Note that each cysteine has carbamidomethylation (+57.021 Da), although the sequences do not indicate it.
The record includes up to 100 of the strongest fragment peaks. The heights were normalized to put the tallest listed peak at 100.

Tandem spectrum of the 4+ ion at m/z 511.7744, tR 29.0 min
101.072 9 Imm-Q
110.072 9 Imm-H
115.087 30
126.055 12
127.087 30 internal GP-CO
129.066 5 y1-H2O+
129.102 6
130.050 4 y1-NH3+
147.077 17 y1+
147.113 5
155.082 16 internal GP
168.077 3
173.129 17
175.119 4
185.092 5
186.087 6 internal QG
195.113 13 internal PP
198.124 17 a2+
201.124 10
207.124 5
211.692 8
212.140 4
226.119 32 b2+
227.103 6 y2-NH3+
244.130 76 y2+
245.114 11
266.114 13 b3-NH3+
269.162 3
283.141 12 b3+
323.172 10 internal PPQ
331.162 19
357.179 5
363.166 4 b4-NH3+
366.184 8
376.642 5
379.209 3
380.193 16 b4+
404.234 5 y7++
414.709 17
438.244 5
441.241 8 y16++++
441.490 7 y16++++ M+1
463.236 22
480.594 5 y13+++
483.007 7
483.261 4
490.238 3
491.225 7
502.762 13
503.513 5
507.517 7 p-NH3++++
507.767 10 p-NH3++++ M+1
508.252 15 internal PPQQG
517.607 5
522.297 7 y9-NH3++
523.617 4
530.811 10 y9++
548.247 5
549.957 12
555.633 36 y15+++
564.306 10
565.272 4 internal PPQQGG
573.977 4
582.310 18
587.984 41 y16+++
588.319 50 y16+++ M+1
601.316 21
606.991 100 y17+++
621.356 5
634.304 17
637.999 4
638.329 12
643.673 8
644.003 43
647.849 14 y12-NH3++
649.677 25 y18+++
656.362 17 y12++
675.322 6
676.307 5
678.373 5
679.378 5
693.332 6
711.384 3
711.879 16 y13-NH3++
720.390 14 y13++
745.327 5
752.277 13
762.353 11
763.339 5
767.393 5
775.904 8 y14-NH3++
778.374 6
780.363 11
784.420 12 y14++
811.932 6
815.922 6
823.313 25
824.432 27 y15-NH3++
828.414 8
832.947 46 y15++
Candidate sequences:
* PQGPPQQGGHPRPPRGRPQ - 0.99
PTMs: none
Molecular formula: C87H138N34O24
Share of listed intensity explained: 59%
Backbone bonds with an ion: 11 of 18
Protein match: Salivary acidic proline-rich phosphoprotein 1/2 (PRH1, P02810)
Residues: 108-126

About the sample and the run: Source organism: Homo sapiens. Sample conditions: material: stimulated saliva; extract: LysC and trypsin digest; method: nano-LC C18 reversed phase, Q Exactive HF, top12 DDA HCD. Fragmentation | HCD.